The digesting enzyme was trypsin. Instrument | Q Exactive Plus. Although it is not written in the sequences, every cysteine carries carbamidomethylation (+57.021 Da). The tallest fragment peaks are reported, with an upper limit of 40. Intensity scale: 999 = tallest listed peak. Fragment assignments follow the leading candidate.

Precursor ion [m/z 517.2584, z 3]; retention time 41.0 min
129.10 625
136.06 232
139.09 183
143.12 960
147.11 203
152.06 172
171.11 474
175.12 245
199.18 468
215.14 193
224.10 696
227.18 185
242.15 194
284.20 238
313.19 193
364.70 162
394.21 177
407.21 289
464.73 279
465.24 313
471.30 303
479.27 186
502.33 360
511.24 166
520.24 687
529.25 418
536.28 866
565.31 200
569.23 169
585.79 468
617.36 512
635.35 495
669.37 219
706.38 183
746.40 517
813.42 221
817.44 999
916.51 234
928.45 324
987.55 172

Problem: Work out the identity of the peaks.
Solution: {"147.11": "y1", "502.33": "y5", "617.36": "y6", "746.40": "y7", "817.44": "y8", "916.51": "y9", "987.55": "y10", "565.31": "y12++", "129.10": "y1-H2O", "364.70": "y7-H2O++", "224.10": "b3-H3PO4", "394.21": "b5-H3PO4", "465.24": "b6-H3PO4", "536.28": "b7-H3PO4", "635.35": "b8-H3PO4", "706.38": "b9-H3PO4", "143.12": "internal-VA-CO", "171.11": "internal-VA", "242.15": "internal-VAA", "313.19": "internal-VAAA"}

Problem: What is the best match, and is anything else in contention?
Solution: S(+79.97)PGVAAAVAEDGGLKK
ID confidence: 0.99
Other candidates: none in contention

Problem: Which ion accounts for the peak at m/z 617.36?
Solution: It is y6 at m/z 617.36: the last 6 residues (DGGLKK), charge 1+.